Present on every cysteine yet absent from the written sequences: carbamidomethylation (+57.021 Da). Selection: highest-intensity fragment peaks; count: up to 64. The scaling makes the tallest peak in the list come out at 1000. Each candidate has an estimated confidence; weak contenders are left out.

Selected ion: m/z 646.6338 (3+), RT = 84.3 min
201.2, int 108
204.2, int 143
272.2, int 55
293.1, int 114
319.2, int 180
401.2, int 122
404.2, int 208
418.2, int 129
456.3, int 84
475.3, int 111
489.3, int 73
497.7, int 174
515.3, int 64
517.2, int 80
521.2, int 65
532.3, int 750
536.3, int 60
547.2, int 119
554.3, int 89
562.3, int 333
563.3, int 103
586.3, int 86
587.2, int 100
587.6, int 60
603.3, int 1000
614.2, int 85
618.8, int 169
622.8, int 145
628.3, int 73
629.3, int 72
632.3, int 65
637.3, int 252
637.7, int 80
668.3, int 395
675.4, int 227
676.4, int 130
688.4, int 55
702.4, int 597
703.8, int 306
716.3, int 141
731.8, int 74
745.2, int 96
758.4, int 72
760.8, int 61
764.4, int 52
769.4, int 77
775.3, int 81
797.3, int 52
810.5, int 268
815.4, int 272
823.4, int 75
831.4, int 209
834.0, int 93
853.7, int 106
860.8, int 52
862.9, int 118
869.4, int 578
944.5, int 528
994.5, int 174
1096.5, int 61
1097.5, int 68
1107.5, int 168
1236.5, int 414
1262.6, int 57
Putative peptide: SLAEGEEVEYEVANVDGK 0.99
PTMs: none; Elemental formula: C82H128N20O34; Share of listed intensity explained: 71%; Cleavages seen: 14 of 17; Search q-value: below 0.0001; Protein match: CSD domain-containing protein (AB1Y20_005265, A0AB34J5C2); Observed mass: 1936.880 Da; Order not fixed by the main ion series: S1-L2, G5-E6, G17-K18
Interpreted peaks: 204.2 y2, 319.2 y3, 418.2 y4, 532.3 y5, 603.3 y6, 702.4 y7, 831.4 y8, 994.5 y9, 497.7 y9++, 562.3 y10++, 769.4 y14++, 834.0 y15++, 869.4 y16++, 201.2 b2, 272.2 b3, 401.2 b4, 587.2 b6, 716.3 b7, 815.4 b8, 944.5 b9, 1107.5 b10, 554.3 b10++, 1236.5 b11, 618.8 b11++, 668.3 b12++, 703.8 b13++, 810.5 b15++, 515.3 y5-NH3, 586.3 y6-NH3, 797.3 b8-H2O, 688.4 a7

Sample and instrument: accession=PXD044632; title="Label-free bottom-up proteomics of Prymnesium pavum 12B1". Sample organism: Prymnesium parvum. Digestion enzyme: trypsin. Instrument and fragmentation method: Orbitrap Fusion, CID. Fragment tolerance: 0.5 m/z.